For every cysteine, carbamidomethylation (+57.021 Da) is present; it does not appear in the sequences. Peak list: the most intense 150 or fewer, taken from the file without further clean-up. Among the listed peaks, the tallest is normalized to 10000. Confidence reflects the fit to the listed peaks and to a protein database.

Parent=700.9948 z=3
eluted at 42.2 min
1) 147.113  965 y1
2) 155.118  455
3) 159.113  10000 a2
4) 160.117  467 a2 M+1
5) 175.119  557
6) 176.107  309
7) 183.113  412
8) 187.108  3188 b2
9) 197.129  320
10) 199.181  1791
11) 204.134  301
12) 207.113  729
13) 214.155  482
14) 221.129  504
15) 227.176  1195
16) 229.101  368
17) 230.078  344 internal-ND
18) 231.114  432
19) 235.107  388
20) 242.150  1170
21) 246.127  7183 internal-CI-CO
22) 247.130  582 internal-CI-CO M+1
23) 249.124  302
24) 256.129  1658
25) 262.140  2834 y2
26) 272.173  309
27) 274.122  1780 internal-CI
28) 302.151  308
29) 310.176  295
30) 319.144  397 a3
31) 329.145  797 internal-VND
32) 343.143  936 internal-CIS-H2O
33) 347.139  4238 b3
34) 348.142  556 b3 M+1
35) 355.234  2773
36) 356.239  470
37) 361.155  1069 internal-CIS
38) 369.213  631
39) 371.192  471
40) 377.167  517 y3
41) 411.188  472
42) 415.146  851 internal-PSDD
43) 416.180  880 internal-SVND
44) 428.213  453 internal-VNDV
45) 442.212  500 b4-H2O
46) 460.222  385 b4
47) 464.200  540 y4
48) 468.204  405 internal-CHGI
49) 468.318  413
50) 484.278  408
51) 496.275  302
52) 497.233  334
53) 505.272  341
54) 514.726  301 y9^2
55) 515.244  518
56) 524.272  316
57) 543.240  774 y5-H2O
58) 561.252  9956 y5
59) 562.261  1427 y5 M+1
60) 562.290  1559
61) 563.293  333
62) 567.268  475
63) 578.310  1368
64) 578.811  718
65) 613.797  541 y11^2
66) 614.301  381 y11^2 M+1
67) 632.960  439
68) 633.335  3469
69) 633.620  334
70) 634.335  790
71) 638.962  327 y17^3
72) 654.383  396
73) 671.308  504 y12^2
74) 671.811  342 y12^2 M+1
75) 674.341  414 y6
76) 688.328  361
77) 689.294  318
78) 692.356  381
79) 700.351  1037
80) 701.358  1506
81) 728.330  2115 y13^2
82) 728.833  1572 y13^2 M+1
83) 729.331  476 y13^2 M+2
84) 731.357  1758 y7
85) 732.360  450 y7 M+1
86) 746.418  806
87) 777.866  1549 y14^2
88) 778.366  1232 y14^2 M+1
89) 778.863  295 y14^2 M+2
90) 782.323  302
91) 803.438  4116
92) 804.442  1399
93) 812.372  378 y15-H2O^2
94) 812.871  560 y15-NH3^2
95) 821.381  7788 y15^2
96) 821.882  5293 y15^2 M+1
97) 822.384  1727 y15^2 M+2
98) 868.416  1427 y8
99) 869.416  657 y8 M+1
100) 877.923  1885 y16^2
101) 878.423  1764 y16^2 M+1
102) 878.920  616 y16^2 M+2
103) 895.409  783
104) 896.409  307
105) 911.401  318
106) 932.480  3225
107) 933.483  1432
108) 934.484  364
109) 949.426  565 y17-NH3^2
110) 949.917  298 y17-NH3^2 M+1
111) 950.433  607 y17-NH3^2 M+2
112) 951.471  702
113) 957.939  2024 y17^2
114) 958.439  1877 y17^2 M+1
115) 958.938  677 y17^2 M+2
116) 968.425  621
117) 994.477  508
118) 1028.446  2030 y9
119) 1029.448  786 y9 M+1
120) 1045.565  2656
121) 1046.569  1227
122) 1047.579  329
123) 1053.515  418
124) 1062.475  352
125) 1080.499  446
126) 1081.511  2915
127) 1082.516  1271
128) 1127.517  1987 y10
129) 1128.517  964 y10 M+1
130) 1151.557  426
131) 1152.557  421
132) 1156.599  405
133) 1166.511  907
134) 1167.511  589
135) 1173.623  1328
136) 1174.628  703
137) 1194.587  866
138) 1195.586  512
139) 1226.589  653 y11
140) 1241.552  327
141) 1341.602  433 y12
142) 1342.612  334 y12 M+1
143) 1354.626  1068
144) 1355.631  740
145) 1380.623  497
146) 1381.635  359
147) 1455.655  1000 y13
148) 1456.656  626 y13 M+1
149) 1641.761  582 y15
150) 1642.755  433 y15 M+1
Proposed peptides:
#1 SVCISVNDVVCHGIPSDDK 0.99
Modified residues: only the fixed ones
Molecular formula: C86H141N25O32S2
Share of listed intensity explained: 60%
Bond coverage: 17 of 18
Source protein: Methionine aminopeptidase (map, A0A6L9JJZ3)
Protein's organism: Photorhabdus laumondii
Precursor neutral mass: 2099.963 Da
Probable co-eluting peptide: IIQLEGIAGTSAAR, charge 2, m/z 700.40; its peaks: y1 175.119, b2 227.176, b3 355.234, b4 468.318, y5 505.272, y6 562.290, y7 633.335, b6 654.383, y8 746.418, y9 803.438, y10 932.480, y11 1045.565, y12 1173.623

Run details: Sample from Photorhabdus laumondii. Protease used: trypsin. Spectra were acquired on Q Exactive.